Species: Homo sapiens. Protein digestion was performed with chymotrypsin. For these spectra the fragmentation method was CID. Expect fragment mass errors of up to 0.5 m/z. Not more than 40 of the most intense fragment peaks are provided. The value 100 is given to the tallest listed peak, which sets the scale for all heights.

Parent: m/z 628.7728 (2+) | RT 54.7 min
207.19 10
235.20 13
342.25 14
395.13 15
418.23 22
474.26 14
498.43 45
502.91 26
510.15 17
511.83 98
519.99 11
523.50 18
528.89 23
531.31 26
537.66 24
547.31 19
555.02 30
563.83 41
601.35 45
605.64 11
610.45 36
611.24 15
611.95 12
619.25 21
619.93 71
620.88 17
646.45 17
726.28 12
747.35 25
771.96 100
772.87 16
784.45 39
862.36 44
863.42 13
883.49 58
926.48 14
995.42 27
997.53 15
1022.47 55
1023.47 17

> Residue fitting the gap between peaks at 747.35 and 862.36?
Gap of 115.01 observed, consistent with residue mass 115.03 for aspartate (D).

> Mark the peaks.
207.19 a2, 235.20 b2, 395.13 b3, 418.23 y3, 498.43 b8++, 502.91 y8-H2O++, 510.15 b4, 511.83 y8++, 531.31 y4, 547.31 y9++, 611.24 b5, 619.93 p-H2O++, 646.45 y5, 726.28 b6, 747.35 y6, 862.36 y7, 863.42 y7 isotope, 995.42 b8, 1022.47 y8, 1023.47 y8 isotope

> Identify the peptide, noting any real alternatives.
YAC[+57.0215]DTDLRGW
ID confidence: 99%
Alternatives: nothing close

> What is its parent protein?
Uromodulin (UMOD, P07911), residues 193 to 202.

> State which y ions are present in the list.
y3, y4, y5, y6, y7, y8 and y9.

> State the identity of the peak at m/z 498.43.
That peak, m/z 498.43, is b8++: the first 8 residues (YACDTDLR), charge 2+.

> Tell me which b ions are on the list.
b2, b3, b4, b5, b6 and b8.